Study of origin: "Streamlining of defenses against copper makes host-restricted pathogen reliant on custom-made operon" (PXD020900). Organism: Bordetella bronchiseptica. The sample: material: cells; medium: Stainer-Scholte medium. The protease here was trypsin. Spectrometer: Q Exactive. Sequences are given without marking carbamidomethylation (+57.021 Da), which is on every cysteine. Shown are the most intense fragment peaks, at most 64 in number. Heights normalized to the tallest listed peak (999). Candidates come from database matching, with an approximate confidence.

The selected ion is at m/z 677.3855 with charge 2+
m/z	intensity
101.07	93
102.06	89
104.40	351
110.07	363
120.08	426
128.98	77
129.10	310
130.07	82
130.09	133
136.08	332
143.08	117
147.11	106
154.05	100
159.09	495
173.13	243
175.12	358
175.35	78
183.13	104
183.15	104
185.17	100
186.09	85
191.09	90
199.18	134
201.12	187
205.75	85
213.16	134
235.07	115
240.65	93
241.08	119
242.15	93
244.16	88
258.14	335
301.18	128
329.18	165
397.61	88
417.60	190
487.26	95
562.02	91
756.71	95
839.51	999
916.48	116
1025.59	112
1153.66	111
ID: SLGAWPGQAVVLR
Assignment confidence: strong
Calculated monoisotopic mass: 1352.7565 Da
Error: -0.0 ppm
Bond coverage: 5 of 12
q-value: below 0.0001
Protein's organism: Bordetella bronchiseptica
Measured neutral mass: 1352.756 Da
Order not shown by the fragments: S1-L2, P6-L12
Fragment ions: y8 = 839.51, immonium W = 159.09, y1 = 175.12, b3 = 258.14, a2 = 173.13, b2 = 201.12, b4 = 329.18, a4 = 301.18, y9 = 1025.59, y11 = 1153.66, internal-LGA = 242.15, immonium Q = 101.07